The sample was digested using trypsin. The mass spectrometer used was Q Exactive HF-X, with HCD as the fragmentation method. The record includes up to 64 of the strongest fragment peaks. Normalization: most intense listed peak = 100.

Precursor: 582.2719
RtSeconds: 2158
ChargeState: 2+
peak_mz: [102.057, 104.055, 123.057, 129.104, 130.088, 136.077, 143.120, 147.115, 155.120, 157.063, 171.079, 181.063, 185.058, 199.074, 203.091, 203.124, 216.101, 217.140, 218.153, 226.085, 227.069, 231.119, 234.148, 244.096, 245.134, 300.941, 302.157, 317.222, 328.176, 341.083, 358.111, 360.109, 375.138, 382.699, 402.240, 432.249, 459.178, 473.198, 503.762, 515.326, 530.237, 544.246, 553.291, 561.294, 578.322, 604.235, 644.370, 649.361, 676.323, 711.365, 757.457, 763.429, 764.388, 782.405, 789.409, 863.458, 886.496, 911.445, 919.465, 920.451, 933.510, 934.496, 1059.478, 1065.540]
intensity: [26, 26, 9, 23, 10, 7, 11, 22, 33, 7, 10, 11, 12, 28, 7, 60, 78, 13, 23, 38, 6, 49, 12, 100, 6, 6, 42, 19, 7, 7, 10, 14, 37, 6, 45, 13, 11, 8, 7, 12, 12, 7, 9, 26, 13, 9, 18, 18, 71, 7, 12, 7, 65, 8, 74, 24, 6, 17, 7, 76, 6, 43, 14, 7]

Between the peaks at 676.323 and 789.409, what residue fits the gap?
The residue matching the gap of 113.086 is leucine or isoleucine (L/I), residue mass 113.084.

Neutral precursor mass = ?
Mass (neutral) 1162.529 Da, computed as (m/z − 1.00728) × 2.

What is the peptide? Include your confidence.
NEMIDEDVAK [99%]

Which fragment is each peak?
Imm-E 102.057 | Imm-M 104.055 | y1-H2O 129.104 | y1-NH3 130.088 | y1 147.115 | a2 216.101 | int(MI-CO) 217.140 | y2 218.153 | b2-H2O 226.085 | b2-NH3 227.069 | b2 244.096 | int(MI) 245.134 | y3 317.222 | b3-NH3 358.111 | int(DED) 360.109 | b3 375.138 | y4 432.249 | int(DEDV) 459.178 | y5 561.294 | y6 676.323 | y7 789.409 | y8 920.451
Probable second peptide in the scan: VMAVNAGSSSLK (2+, m/z 582.32): b2 231.119 | b3 302.157 | y6 578.322 | y7 649.361 | y10 933.510